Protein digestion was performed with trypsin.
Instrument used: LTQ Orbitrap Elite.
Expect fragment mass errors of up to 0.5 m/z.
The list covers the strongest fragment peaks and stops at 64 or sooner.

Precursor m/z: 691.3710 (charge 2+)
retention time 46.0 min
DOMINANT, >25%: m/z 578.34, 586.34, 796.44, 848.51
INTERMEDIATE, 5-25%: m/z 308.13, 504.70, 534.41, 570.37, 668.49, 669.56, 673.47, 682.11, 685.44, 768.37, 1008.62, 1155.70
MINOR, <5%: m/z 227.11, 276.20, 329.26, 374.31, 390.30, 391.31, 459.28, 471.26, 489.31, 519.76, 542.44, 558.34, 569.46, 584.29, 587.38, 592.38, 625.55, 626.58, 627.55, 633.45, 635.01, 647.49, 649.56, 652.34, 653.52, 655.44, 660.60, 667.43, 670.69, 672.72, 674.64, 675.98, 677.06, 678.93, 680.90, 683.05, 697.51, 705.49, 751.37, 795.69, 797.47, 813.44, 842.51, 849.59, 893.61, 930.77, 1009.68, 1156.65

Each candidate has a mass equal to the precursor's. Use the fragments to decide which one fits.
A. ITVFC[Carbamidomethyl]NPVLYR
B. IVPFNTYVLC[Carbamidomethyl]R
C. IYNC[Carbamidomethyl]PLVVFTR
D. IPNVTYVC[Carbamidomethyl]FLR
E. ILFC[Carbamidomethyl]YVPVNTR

ILFC[Carbamidomethyl]YVPVNTR, listed as E. Matched b and y ions by option: 4 for A, 2 for B, 3 for C, 2 for D and 17 for E.

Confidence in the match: firm, 99%
Labelled peaks:
| m/z | ion |
|---|---|
| 586.34 | y5 |
| 578.34 | y9^2+ |
| 796.44 | b6 |
| 848.51 | y7 |
| 1008.62 | y8 |
| 1155.70 | y9 |
| 685.44 | y6 |
| 668.49 | y6-17 |
| 534.41 | b4 |
| 471.26 | y4-18 |
| 587.38 | y5 13C |
| 227.11 | b2 |
| 667.43 | y6-18 |
| 893.61 | b7 |
| 1156.65 | y9 13C |
| 390.30 | y3 |
| 374.31 | b3 |
| 797.47 | b6 13C |
| 849.59 | y7 13C |
| 489.31 | y4 |
| 1009.68 | y8 13C |
| 276.20 | y2 |
| 697.51 | b5 |